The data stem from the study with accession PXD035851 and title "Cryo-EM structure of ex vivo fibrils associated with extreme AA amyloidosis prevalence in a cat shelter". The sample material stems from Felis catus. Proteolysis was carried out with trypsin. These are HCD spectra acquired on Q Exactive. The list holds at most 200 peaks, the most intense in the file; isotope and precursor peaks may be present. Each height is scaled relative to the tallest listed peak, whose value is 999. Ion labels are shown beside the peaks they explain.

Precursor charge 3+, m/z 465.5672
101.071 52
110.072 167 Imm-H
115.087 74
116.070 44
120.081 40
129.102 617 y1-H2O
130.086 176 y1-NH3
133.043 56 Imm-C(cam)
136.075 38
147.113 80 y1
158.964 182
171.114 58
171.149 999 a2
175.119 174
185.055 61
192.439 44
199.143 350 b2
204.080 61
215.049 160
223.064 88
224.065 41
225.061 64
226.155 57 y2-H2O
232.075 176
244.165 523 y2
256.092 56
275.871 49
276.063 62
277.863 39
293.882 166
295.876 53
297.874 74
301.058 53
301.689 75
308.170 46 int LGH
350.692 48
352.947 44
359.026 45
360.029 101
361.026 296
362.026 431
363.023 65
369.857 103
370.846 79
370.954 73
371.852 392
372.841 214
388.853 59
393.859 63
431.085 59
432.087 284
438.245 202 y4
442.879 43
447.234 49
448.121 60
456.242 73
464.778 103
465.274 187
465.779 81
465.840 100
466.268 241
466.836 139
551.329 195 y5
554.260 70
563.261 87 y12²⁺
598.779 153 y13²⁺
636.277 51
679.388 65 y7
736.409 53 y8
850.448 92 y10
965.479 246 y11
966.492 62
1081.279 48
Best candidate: VVAC[+57.0215]DGGGGALGHPK - 99%
Molecular formula: C58H95N19O19S
Theoretical neutral mass: 1393.6772 Da
Intensity explained: 42%
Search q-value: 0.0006
Protein: NADH dehydrogenase [ubiquinone] iron-sulfur protein 6, mitochondrial (NDUFS6, A0ABI7VNU6)
Position in protein: 84-98
Species: Felis catus
Measured neutral mass: 1393.680 Da
Order taken from the database: G9-A10, G12-H13